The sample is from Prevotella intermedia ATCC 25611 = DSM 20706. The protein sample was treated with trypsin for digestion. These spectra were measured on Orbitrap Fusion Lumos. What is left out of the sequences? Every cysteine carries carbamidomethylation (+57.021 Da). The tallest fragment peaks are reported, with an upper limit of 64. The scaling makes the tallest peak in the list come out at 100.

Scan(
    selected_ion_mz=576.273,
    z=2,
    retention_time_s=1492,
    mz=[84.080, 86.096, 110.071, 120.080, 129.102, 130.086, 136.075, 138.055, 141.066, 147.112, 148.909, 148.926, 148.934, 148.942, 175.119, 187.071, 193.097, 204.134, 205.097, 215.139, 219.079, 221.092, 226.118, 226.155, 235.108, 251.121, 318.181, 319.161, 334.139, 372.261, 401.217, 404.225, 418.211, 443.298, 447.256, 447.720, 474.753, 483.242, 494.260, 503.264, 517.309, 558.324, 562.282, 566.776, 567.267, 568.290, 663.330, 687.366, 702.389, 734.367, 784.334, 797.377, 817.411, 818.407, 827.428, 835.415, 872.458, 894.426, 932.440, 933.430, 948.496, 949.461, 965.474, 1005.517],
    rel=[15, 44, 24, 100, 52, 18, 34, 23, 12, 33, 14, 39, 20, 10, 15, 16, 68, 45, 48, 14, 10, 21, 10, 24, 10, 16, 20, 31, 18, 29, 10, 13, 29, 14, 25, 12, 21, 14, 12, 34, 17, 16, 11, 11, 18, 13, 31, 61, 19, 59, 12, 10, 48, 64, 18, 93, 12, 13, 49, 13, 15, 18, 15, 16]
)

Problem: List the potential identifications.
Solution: ADFMEDAPKK [firm]

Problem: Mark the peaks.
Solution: 84.080 K-NH3 immonium | 120.080 F immonium | 129.102 y1-H2O+ | 130.086 y1-NH3+ | 147.112 y1+ | 187.071 b2+ | 334.139 b3+ | 372.261 y3+ | 443.298 y4+ | 483.242 y8++ | 558.324 y5+ | 567.267 parent-H2O++ | 687.366 y6+ | 818.407 y7+ | 965.474 y8+

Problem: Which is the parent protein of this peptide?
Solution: Glutamine--tRNA ligase (CLI71_03010, A0A2A6EHK1), residues 407 to 416 (not unique: other genes encoding it, 13).

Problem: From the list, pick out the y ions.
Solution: y1, y3, y4, y5, y6, y7 and y8.

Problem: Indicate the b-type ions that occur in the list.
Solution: b2 and b3.